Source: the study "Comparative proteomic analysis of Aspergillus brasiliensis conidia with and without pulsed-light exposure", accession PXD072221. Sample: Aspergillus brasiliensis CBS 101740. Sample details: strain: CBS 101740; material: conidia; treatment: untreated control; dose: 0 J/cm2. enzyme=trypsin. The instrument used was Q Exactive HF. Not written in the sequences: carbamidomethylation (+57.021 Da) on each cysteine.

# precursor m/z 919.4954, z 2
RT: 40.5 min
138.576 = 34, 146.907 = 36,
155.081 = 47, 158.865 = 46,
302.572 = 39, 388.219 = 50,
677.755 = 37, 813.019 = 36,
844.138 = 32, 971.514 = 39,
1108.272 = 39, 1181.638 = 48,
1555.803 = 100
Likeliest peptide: GPKPYNPIVQLQDGPSK
Estimated probability: 90%
Next best: none
PTMs: none | Molecular formula: C83H132N22O25 | Theoretical neutral mass: 1836.9734 Da | Precursor mass error: +1.5 ppm | Backbone bonds with an ion: 5 of 16 | Protein: Carrier domain-containing protein (ASPBRDRAFT_131188, A0A1L9UCM5) | Measured neutral mass: 1836.976 Da | Order not shown by the fragments: G1-P2, P4-N6, P7-I8, V9-D13, G14-K17
What each peak is:
y14	1555.803
y4	388.219
y11	1181.638
b2	155.081
y9	971.514